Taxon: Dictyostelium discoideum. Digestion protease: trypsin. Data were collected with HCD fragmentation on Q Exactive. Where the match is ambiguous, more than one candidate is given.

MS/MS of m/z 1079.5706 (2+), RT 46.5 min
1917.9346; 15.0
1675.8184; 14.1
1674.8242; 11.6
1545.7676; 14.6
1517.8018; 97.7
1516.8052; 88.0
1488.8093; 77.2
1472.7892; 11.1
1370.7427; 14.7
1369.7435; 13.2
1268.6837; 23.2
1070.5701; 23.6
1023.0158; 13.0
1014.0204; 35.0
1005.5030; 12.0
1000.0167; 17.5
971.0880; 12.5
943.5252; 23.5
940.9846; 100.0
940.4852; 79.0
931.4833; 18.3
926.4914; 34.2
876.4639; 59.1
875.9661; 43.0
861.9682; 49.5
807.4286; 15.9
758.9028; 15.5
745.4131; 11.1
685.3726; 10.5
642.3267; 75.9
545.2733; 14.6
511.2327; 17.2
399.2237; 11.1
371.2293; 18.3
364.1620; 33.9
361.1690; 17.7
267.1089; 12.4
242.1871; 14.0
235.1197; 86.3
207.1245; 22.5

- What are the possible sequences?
  IKELESSRPVETFPHEFL
Reliability: 99%

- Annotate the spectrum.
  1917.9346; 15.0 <unknown>
1675.8184; 14.1 <y14 M+1>
1674.8242; 11.6 <y14>
1545.7676; 14.6 <y13>
1517.8018; 97.7 <b13 M+1>
1516.8052; 88.0 <b13>
1488.8093; 77.2 <a13>
1472.7892; 11.1 <unknown>
1370.7427; 14.7 <b12 M+1>
1369.7435; 13.2 <b12>
1268.6837; 23.2 <b11>
1070.5701; 23.6 <parent-H2O++>
1023.0158; 13.0 <y17++>
1014.0204; 35.0 <b17++>
1005.5030; 12.0 <b17-NH3++>
1000.0167; 17.5 <unknown>
971.0880; 12.5 <unknown>
943.5252; 23.5 <b8>
940.9846; 100.0 <b16++ M+1>
940.4852; 79.0 <b16++>
931.4833; 18.3 <b16-H2O++>
926.4914; 34.2 <b8-NH3>
876.4639; 59.1 <b15++ M+1>
875.9661; 43.0 <b15++>
861.9682; 49.5 <unknown>
807.4286; 15.9 <b14++>
758.9028; 15.5 <b13++>
745.4131; 11.1 <unknown>
685.3726; 10.5 <b12++>
642.3267; 75.9 <y5>
545.2733; 14.6 <y4>
511.2327; 17.2 <internal FPHE>
399.2237; 11.1 <unknown>
371.2293; 18.3 <b3>
364.1620; 33.9 <internal PHE>
361.1690; 17.7 <unknown>
267.1089; 12.4 <internal HE>
242.1871; 14.0 <b2>
235.1197; 86.3 <internal PH>
207.1245; 22.5 <internal PH-CO>

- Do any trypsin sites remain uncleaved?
  Yes, 1; the enzyme did not cut after K2.

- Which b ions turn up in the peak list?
  b2, b3, b8, b11, b12, b13, b14, b15, b16 and b17.

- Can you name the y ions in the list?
  y4, y5, y13, y14 and y17.

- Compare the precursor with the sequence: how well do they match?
  Theoretical m/z = 1079.5626, thus error = +7.4 ppm.